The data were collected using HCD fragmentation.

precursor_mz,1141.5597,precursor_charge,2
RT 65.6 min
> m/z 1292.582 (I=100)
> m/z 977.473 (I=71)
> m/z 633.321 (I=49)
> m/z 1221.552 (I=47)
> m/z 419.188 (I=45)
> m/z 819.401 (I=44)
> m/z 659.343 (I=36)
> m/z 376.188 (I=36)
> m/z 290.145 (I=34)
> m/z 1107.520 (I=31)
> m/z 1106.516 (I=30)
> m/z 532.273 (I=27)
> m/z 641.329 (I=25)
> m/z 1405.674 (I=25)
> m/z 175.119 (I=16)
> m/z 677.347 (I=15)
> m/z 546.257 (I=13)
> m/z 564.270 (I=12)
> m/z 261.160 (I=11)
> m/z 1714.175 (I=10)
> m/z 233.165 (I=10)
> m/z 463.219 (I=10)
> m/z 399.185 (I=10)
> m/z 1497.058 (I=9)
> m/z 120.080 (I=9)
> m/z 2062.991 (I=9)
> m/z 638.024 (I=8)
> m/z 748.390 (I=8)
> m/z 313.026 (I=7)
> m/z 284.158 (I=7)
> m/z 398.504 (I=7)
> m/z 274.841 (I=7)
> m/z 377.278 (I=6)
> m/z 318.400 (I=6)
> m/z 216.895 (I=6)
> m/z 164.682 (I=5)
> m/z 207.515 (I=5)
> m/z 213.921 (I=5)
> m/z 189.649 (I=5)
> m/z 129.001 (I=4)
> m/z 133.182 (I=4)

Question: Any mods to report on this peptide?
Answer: No, there is none to report.

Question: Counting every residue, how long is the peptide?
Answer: The peptide has 20 residues.

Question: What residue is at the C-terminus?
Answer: R = arginine.

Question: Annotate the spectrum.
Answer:
mz,ion
175.12,y1 +R
290.15,y2 +D
419.19,y3 +E
532.27,y4 +L
633.32,y5 +T
819.40,y6 +W
977.47,y8 +GT
1106.52,y9 +E
1221.55,y10 +D
1292.58,y11 +A
1405.67,y12 +I
233.17,internal LF-CO
261.16,internal LF
376.19,internal LFD
463.22,internal LFDS
120.08,imm. F
1107.52,y9 isotope

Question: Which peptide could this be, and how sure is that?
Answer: KGKLFDSTIADEGTWTLEDR
Probability: 90%
Other possibilities: n/a

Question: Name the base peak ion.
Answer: Peak m/z 1292.582 -> y11: the last 11 residues (ADEGTWTLEDR), charge 1+.

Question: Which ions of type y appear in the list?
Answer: y1, y2, y3, y4, y5, y6, y8, y9, y10, y11 and y12.